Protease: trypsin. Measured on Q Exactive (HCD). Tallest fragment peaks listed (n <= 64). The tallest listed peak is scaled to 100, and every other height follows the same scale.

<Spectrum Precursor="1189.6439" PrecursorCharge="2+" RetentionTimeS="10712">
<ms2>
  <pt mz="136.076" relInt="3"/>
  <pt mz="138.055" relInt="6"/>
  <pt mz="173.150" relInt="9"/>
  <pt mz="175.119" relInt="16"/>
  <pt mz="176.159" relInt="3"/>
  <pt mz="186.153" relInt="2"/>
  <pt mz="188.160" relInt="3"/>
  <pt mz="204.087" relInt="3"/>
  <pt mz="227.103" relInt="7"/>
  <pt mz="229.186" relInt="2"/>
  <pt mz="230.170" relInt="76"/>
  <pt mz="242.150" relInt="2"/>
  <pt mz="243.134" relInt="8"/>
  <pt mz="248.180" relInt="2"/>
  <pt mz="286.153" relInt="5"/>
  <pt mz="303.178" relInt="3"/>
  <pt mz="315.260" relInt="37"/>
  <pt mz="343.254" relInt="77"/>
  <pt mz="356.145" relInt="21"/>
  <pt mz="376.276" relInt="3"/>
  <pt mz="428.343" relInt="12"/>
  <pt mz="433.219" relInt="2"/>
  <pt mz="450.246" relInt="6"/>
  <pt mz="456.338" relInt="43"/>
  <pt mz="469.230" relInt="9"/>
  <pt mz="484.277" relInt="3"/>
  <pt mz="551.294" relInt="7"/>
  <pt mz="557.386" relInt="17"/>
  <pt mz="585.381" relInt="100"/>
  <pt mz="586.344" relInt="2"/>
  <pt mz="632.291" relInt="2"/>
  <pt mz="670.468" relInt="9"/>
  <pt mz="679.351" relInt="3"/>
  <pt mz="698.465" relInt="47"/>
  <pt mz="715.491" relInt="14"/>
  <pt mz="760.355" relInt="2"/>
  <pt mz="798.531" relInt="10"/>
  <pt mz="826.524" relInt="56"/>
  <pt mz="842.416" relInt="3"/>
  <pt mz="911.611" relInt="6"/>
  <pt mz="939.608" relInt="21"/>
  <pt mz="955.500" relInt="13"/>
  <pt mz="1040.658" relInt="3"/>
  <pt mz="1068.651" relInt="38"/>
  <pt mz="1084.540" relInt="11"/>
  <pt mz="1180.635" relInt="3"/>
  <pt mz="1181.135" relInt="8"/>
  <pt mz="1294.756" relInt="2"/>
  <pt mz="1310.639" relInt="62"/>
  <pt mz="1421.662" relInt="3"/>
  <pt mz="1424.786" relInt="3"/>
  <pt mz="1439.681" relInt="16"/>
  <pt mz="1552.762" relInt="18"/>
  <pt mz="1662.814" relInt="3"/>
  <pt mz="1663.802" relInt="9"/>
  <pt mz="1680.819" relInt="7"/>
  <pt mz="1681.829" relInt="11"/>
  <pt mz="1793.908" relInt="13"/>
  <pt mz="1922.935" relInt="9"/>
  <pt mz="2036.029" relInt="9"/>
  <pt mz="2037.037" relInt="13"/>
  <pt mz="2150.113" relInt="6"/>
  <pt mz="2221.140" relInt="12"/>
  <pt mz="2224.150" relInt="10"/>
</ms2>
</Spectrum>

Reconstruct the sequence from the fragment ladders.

Precursor m/z 1189.6439, charge 2+, neutral mass 2377.273 Da.

The y series goes from the C-terminus, and its starting value is water plus a proton (19.018):
y1 175.119: +156.101 = R
y2 303.178: +128.059 = Q
y3 450.246: +147.068 = F
y4 551.294: +101.048 = T
y5 679.351: +128.057 = Q
y6 842.416: +163.065 = Y
y7 955.500: +113.084 = L/I
y8 1084.540: +129.040 = E
y10 1310.639: +226.099 = a mass that would fit E + P
y11 1439.681: +129.042 = E
y12 1552.762: +113.081 = L/I
y13 1680.819: +128.057 = Q
y14 1793.908: +113.089 = L/I
y15 1922.935: +129.027 = E
y16 2036.029: +113.094 = L/I
Spacing between the final y ion and MH+: 342.25 = L/I with the terminal +229.16

From the N-terminus, the b series, with one proton (1.007) as its origin:
b1 343.254: +342.247 = L/I with the terminal +229.16
b2 456.338: +113.084 = L/I
b3 585.381: +129.043 = E
b4 698.465: +113.084 = L/I
b5 826.524: +128.059 = Q
b6 939.608: +113.084 = L/I
b7 1068.651: +129.043 = E
b9 1294.756: +226.105 = a mass that would fit E + P

So far the sequence reads [+229.1629]-LLELQLE[226.105]ELYQTFQR, with masses in place of the unread parts. Each L may be isoleucine.

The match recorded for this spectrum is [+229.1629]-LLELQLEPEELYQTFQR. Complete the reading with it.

The gap of 226.105 is PE, calculated 226.095.
Whole peptide: calculated 2377.273 Da, measured 2377.273.

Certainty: confident, 99%
Matched peaks: immonium Y 136.08, y1 175.12, int. EP 227.10, intact tag 230.17, int. LQ 242.15, int. LE 243.13, y2-NH3 286.15, y2 303.18, a1 315.26, b1 343.25, int. EPE 356.15, a2 428.34, y3-NH3 433.22, y3 450.25, b2 456.34, int. LEPE 469.23, int. LELQ 484.28, y4 551.29, a3 557.39, b3 585.38, int. PEELY 632.29, a4 670.47, y5 679.35, b4 698.47, int. PEELYQ 760.36, a5 798.53, b5 826.52, y6 842.42, a6 911.61, b6 939.61, y7 955.50, a7 1040.66, b7 1068.65, y8 1084.54, precursor-H2O²⁺ 1180.64, precursor-NH3²⁺ 1181.14, b9 1294.76, y10 1310.64, y11-H2O 1421.66, y11 1439.68, y12 1552.76, y13-H2O 1662.81, y13-NH3 1663.80, y13 1680.82, y13 iso1 1681.83, y14 1793.91, y15 1922.94, y16 2036.03, y16 iso1 2037.04